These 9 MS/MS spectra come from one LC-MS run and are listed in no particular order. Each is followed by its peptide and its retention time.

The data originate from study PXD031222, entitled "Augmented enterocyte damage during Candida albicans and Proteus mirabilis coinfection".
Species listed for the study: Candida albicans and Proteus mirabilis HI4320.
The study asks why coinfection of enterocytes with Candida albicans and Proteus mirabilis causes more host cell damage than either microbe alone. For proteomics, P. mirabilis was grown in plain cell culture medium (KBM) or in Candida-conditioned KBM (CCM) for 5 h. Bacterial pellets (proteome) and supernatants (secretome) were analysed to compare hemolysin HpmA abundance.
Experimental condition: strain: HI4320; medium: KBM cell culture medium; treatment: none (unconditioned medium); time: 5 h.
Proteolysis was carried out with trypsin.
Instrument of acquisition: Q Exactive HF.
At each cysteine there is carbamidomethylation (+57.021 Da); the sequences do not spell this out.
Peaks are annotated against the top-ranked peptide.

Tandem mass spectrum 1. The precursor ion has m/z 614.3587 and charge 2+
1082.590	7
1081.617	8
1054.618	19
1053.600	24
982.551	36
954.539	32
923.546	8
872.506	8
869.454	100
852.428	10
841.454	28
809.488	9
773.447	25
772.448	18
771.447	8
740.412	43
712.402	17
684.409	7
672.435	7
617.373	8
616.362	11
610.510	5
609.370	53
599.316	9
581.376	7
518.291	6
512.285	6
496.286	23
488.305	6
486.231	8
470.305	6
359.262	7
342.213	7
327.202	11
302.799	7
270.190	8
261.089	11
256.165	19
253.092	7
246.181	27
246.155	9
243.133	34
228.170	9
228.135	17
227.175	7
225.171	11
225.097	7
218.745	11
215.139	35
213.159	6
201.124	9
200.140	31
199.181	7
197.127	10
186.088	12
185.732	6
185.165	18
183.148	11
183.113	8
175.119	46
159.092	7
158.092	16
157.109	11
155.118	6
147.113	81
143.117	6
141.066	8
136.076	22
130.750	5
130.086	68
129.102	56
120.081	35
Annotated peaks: 147.11 = y1 +K | 246.18 = y2 +V | 359.26 = y3 +L | 488.31 = y4 +E | 270.19 = b2 +RL | 496.29 = b4 +PE | 609.37 = b5 +L | 740.41 = b6 +M | 869.45 = b7 +E | 982.55 = b8 +L | 1081.62 = b9 +V | 129.10 = y1-H2O | 130.09 = y1-NH3 | 228.17 = y2-H2O | 1053.60 = y9-H2O | 852.43 = b7-NH3 | 581.38 = a5 | 841.45 = a7 | 954.54 = a8
Putative IDs:
1. RLPELMELVK, probability 99%
Recorded at 94.9 min

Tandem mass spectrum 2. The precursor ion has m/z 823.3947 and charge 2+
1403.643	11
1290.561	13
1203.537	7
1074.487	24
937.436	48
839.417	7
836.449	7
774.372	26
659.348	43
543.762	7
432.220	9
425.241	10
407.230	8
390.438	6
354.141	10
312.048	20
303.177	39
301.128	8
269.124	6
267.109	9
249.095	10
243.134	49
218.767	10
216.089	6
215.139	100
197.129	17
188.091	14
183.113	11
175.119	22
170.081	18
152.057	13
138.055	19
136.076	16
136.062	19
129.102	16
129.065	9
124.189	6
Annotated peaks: 175.12 = y1 +R | 303.18 = y2 +Q | 432.22 = y3 +E | 659.35 = y5 +NI | 774.37 = y6 +D | 937.44 = y7 +Y | 1074.49 = y8 +H | 1203.54 = y9 +E | 1290.56 = y10 +S | 1403.64 = y11 +L | 243.13 = b2 +EI | 425.24 = b4-H2O | 215.14 = a2 | 267.11 = internal EH | 301.13 = internal HY | 354.14 = internal SEH | 136.08 = immonium Y
Putative IDs:
1. EILSEHYDNIEQR, probability 99%
Recorded at 47.4 min

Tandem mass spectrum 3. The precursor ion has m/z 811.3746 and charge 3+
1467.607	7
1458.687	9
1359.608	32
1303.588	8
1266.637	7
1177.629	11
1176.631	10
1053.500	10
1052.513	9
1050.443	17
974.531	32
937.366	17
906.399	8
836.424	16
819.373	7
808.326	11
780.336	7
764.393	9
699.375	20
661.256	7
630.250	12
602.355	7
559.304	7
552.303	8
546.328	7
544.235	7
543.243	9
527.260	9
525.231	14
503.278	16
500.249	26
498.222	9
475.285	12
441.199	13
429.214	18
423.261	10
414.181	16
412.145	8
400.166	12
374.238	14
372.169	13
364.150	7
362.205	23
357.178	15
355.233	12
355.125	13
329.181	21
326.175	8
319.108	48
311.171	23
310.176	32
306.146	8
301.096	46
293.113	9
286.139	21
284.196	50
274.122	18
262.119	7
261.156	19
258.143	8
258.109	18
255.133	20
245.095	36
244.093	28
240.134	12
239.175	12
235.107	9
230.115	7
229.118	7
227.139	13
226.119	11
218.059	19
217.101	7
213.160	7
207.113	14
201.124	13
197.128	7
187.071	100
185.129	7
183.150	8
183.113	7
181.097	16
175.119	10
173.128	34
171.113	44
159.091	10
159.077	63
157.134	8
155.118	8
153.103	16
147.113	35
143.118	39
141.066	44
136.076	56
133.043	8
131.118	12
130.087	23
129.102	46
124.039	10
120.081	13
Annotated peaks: 147.11 = y1 +K | 310.18 = y2 +Y | 423.26 = y3 +I | 552.30 = y4 +E | 699.38 = y5 +F | 836.42 = y6 +H | 1052.51 = y8 +SE | 1359.61 = y11 +GSY | 1458.69 = y12 +V | 187.07 = b2 +GE | 258.11 = b3 +A | 543.24 = b6 +DGL | 129.10 = y1-H2O | 130.09 = y1-NH3 | 355.13 = b4-H2O | 412.15 = b5-H2O | 525.23 = b6-H2O | 159.08 = a2 | 230.12 = a3 | 240.13 = internal GTV-H2O | 244.09 = internal ADG | 258.14 = internal GTV | 284.20 = internal GLI | 286.14 = internal DGL | 301.10 = internal CGT-H2O | 319.11 = internal CGT | 357.18 = internal ADGL | 527.26 = internal HFEI | 120.08 = immonium F | 133.04 = immonium C(cam) | 136.08 = immonium Y
Putative IDs:
1. GEADGLICGTVGSYSEHFEIYK, probability 99%
Further peaks fit a co-eluting peptide: TVPM(+15.99)FNEALVELNK/2 at m/z 810.92, with 201.12 = b2 | 261.16 = y2 | 374.24 = y3 | 602.36 = y5 | 906.40 = b8 | 1176.63 = y10
Recorded at 138.0 min

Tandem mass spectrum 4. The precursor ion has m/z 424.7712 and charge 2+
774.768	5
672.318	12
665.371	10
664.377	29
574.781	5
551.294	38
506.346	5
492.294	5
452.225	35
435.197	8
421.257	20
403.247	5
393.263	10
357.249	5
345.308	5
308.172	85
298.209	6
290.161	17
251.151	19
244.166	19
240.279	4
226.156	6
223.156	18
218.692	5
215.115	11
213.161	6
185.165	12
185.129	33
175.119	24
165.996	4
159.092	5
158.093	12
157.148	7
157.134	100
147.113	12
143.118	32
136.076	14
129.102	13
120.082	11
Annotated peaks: 147.11 = y1 +K | 244.17 = y2 +P | 357.25 = y3 +I | 185.13 = b2 +AL | 492.29 = b5 +GIH | 129.10 = y1-H2O | 226.16 = y2-H2O | 157.13 = a2 | 308.17 = internal GIH | 421.26 = internal LGIH
Putative IDs:
1. ALGIHIPK, probability 95%
Recorded at 41.3 min

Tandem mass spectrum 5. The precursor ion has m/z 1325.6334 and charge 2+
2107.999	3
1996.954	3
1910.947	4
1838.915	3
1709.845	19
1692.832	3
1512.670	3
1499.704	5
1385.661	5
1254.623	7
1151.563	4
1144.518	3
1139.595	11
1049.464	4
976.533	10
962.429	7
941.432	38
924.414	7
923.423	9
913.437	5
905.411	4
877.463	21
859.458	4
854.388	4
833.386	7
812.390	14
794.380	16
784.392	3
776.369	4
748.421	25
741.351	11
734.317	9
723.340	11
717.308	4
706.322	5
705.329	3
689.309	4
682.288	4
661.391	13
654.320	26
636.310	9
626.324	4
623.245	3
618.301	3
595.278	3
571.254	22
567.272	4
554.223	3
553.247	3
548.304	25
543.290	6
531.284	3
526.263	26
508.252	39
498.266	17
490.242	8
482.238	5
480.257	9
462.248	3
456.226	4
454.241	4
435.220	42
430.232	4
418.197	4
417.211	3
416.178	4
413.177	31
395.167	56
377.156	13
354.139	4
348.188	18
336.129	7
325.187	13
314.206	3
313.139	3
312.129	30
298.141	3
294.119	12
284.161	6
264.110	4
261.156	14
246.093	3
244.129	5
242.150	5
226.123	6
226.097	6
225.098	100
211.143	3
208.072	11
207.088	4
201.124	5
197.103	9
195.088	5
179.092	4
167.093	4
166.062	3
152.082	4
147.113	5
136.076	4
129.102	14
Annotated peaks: 147.11 = y1 +K | 261.16 = y2 +N | 348.19 = y3 +S | 435.22 = y4 +S | 548.30 = y5 +L | 661.39 = y6 +L | 748.42 = y7 +S | 877.46 = y8 +E | 976.53 = y9 +V | 1139.60 = y10 +Y | 1254.62 = y11 +D | 1385.66 = y12 +M | 1499.70 = y13 +N | 1709.85 = y15 +PL | 1996.95 = y18 +SAE | 225.10 = b2 +SH | 312.13 = b3 +S | 413.18 = b4 +T | 526.26 = b5 +I | 654.32 = b6 +Q | 741.35 = b7 +S | 812.39 = b8 +A | 941.43 = b9 +E | 1151.56 = b11 +PL | 129.10 = y1-H2O | 244.13 = y2-NH3 | 417.21 = y4-H2O | 418.20 = y4-NH3 | 859.46 = y8-H2O | 2108.00 = y19-NH3 | 207.09 = b2-H2O | 294.12 = b3-H2O | 395.17 = b4-H2O | 508.25 = b5-H2O | 636.31 = b6-H2O | 723.34 = b7-H2O | 794.38 = b8-H2O | 923.42 = b9-H2O | 924.41 = b9-NH3 | 197.10 = a2 | 498.27 = a5 | 626.32 = a6 | 784.39 = a8 | 913.44 = a9 | 201.12 = internal SL | 211.14 = internal PL | 242.15 = internal IQ | 298.14 = internal AEP | 314.21 = internal SLL | 325.19 = internal PLN | 416.18 = internal QSAE | 430.23 = internal STIQ | 456.23 = internal PLNM | 571.25 = internal PLNMD | 734.32 = internal PLNMDY | 136.08 = immonium Y
Putative IDs:
1. SHSTIQSAEPLNMDYVESLLSSNK, probability 99%
Recorded at 150.4 min

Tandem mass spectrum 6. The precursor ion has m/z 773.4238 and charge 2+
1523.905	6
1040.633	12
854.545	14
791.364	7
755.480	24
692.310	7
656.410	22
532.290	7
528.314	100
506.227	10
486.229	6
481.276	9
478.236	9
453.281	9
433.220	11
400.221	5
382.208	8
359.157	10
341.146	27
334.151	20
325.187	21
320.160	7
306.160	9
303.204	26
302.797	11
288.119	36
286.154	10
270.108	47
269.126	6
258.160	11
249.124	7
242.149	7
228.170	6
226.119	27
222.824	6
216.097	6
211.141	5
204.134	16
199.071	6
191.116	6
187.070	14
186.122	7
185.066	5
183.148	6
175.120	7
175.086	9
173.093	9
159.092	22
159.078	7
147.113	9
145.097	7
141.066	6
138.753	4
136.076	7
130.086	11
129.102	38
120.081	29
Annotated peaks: 147.11 = y1 +K | 204.13 = y2 +G | 303.20 = y3 +V | 528.31 = y5 +PQ | 656.41 = y6 +K | 755.48 = y7 +V | 854.55 = y8 +V | 1040.63 = y9 +W | 187.07 = b2 +AD | 288.12 = b3 +T | 359.16 = b4 +A | 506.23 = b5 +F | 692.31 = b6 +W | 791.36 = b7 +V | 129.10 = y1-H2O | 130.09 = y1-NH3 | 186.12 = y2-H2O | 270.11 = b3-H2O | 341.15 = b4-H2O | 159.08 = a2 | 145.10 = internal TA-CO | 173.09 = internal TA | 226.12 = internal PQ | 228.17 = internal VK | 258.16 = internal WV-CO | 286.15 = internal WV | 320.16 = internal TAF | 325.19 = internal PQV | 382.21 = internal PQVG | 433.22 = internal FWV | 453.28 = internal VKPQ | 532.29 = internal FWVV | 120.08 = immonium F | 159.09 = immonium W
Putative IDs:
1. ADTAFWVVKPQVGK, probability 99%
Recorded at 75.3 min

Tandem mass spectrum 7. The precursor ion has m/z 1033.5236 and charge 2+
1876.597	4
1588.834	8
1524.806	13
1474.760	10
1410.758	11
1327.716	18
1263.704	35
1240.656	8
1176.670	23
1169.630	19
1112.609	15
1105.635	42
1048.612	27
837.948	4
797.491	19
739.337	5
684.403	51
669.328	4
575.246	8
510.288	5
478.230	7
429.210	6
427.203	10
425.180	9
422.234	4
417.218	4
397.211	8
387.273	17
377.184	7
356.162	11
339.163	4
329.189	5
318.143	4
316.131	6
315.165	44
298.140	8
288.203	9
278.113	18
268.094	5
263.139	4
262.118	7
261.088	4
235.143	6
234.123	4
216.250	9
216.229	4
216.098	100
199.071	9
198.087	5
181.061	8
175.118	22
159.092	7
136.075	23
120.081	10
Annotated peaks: 175.12 = y1 +R | 288.20 = y2 +L | 387.27 = y3 +V | 684.40 = y6 +PAE | 797.49 = y7 +L | 1112.61 = y10 +PAM(+15.99) | 1169.63 = y11 +G | 1240.66 = y12 +A | 1327.72 = y13 +S | 1474.76 = y14 +F | 1588.83 = y15 +N | 216.10 = b2 +SQ | 315.17 = b3 +V | 478.23 = b4 +Y | 739.34 = b6 +NF | 1048.61 = y10-CH4SO | 1105.64 = y11-CH4SO | 1176.67 = y12-CH4SO | 1263.70 = y13-CH4SO | 1524.81 = y15-CH4SO | 198.09 = b2-H2O | 199.07 = b2-NH3 | 298.14 = b3-NH3 | 575.25 = b5-NH3 | 234.12 = internal NF-CO | 235.14 = internal VY-CO | 262.12 = internal NF | 263.14 = internal VY | 278.11 = internal YN | 316.13 = internal PAM(+15.99) | 377.18 = internal VYN | 397.21 = internal PAEV | 425.18 = internal YNF | 510.29 = internal PAEVL | 120.08 = immonium F | 136.08 = immonium Y
Putative IDs:
1. SQVYNFSAGPAM(+15.99)LPAEVLR, probability 99%
Recorded at 142.9 min

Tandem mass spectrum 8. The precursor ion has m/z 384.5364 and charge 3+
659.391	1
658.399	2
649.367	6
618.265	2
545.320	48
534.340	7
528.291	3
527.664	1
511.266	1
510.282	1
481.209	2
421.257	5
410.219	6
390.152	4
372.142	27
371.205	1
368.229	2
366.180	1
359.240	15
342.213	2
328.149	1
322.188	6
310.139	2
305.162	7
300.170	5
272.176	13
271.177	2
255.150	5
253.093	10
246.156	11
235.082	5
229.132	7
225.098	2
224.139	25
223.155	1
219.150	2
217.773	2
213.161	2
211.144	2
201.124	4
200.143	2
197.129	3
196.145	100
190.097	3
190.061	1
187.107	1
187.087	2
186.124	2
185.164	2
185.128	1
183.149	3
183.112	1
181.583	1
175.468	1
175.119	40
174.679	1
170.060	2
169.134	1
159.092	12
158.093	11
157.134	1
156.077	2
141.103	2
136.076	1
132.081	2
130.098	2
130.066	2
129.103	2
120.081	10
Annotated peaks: 175.12 = y1 +R | 322.19 = y2 +F | 421.26 = y3 +V | 534.34 = y4 +L | 649.37 = y5 +D | 253.09 = b2 +HD | 390.15 = b3 +H | 618.27 = b5 +ID | 366.18 = b6^2+ +L | 158.09 = y1-NH3 | 305.16 = y2-NH3 | 235.08 = b2-H2O | 372.14 = b3-H2O | 225.10 = a2 | 120.08 = immonium F
Putative IDs:
1. HDHIDLVFR, probability 99%
Recorded at 47.4 min

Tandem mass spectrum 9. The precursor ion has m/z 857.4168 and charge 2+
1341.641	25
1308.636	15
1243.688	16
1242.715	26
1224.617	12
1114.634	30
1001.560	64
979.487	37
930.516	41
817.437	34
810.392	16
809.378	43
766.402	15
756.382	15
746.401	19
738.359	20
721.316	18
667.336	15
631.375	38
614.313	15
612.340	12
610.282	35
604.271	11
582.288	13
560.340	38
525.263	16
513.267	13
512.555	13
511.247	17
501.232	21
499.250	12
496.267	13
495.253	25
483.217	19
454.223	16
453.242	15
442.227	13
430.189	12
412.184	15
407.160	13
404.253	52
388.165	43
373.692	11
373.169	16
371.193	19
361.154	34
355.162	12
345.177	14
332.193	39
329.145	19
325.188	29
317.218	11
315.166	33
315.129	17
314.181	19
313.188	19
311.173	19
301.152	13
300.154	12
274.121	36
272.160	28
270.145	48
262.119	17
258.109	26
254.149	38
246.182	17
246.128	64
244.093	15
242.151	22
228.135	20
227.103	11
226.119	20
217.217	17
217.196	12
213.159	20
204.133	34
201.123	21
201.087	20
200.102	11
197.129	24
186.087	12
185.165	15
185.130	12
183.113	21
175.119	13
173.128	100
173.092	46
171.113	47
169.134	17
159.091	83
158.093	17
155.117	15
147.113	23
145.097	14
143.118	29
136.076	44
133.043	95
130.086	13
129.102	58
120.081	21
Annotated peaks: 147.11 = y1 +K | 204.13 = y2 +G | 332.19 = y3 +Q | 495.25 = y4 +Y | 610.28 = y5 +D | 809.38 = y7 +AQ | 979.49 = y9 +GI | 201.12 = b2 +SI | 361.15 = b3 +C | 129.10 = y1-H2O | 130.09 = y1-NH3 | 314.18 = y3-H2O | 315.17 = y3-NH3 | 721.32 = y6-NH3 | 183.11 = b2-H2O | 173.13 = a2 | 242.15 = internal GIA | 313.19 = internal IAQ | 315.13 = internal AQD | 388.17 = internal CLN | 120.08 = immonium F | 133.04 = immonium C(cam) | 136.08 = immonium Y
Putative IDs:
1. SICLNFGIAQDYQGK, probability 99%
Recorded at 123.2 min